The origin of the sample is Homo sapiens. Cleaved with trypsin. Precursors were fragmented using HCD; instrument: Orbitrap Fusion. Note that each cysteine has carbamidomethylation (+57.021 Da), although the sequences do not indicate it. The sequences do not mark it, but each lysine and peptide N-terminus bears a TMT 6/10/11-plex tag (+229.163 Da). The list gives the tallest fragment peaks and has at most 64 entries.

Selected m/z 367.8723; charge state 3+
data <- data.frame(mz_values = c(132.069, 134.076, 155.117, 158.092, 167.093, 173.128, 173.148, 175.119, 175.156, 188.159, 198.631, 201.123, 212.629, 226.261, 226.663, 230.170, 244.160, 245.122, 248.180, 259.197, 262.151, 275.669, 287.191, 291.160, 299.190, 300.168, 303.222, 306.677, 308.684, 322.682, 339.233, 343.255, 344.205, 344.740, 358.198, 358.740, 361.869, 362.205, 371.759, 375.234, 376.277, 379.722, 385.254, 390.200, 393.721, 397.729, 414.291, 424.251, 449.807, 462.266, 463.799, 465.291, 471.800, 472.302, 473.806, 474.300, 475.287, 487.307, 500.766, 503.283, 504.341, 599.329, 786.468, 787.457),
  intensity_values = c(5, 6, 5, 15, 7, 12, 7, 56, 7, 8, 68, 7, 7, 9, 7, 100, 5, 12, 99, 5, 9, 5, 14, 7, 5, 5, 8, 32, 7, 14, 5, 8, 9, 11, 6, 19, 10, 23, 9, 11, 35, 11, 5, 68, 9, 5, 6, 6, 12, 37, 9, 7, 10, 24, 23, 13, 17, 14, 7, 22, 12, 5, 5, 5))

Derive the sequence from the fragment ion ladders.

The precursor's neutral mass is 1100.595 Da, given m/z 367.8723 and charge 3+.

y series, read from the C-terminus, beginning at water plus a proton (19.018):
y1 175.119: +156.101 = R
y2 262.151: +87.032 = S
y3 375.234: +113.083 = L/I
y4 462.266: +87.032 = S
y5 599.329: +137.063 = H
Delta mass, final y ion to intact peptide (MH+): 502.27 = tentatively C(+57.02) + L/I, or S + W, after taking off the terminal +229.16, order unknown

b series, read from the N-terminus, beginning at a proton (1.007):
b1 390.200: +389.193 = C(+57.02) with the terminal +229.16
b2 503.283: +113.083 = L/I

CLHSLSR is the matched peptide, and its calculated mass is 1100.596 Da. The mass differences alone cannot distinguish L from I.

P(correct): 0.99
Peak assignments:
- y1, 175.119
- y2, 262.151
- y3, 375.234
- y4, 462.266
- y5, 599.329
- y5(2+), 300.168
- b1, 390.200
- b2, 503.283
- y1-NH3, 158.092
- y2-NH3, 245.122
- y5-H2O(2+), 291.160
- a1, 362.205
- a2, 475.287
- p-H2O(3+), 361.869
- tag ion, 230.170